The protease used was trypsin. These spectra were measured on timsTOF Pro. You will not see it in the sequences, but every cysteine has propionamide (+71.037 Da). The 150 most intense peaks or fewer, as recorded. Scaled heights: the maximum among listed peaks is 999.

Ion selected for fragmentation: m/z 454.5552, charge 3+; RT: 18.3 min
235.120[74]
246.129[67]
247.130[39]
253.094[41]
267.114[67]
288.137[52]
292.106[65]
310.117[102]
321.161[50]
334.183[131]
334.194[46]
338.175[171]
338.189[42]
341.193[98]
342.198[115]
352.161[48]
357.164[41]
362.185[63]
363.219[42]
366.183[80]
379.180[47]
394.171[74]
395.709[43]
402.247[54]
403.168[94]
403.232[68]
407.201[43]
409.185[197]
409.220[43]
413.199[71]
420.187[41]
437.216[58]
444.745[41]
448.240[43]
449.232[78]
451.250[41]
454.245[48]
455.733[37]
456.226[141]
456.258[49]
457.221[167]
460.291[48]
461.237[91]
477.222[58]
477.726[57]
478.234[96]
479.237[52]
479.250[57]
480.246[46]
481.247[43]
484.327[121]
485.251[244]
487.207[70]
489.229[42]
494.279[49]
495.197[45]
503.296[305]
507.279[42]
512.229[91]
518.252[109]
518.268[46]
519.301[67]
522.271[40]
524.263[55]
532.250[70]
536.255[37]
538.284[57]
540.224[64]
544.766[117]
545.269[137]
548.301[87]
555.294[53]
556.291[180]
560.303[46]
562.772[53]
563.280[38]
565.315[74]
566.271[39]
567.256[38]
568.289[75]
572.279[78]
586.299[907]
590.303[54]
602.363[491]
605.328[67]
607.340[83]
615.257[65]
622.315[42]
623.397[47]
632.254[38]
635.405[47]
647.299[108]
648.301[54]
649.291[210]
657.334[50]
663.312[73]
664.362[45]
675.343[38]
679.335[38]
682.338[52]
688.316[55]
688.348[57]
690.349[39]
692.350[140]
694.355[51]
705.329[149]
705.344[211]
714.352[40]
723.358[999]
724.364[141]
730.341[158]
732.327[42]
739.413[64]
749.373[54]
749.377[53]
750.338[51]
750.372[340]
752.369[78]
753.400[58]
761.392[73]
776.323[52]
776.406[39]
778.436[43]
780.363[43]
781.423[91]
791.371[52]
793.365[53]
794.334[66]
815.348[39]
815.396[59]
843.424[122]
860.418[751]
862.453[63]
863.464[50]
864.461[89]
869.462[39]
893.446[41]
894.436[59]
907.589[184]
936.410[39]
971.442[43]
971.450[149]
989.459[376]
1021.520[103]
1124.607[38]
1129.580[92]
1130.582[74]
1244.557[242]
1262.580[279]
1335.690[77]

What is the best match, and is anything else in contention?
VCVEHHTFYR
Assignment confidence: 99%

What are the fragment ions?
246.129 is a2, 362.185 is y5 2+, 403.168 is CVE internal, 485.251 is y3, 536.255 is y8-NH3 2+, 540.224 is CVEH internal, 544.766 is y8 2+, 545.269 is y8 2+ isotope, 568.289 is y4-H2O, 586.299 is y4, 705.344 is y5-H2O, 723.358 is y5, 724.364 is y5 isotope, 860.418 is y6, 971.450 is y7-H2O, 989.459 is y7, 1244.557 is y9-H2O, 1262.580 is y9

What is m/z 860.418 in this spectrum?
Peak m/z 860.418 -> y6: the last 6 residues (HHTFYR), charge 1+.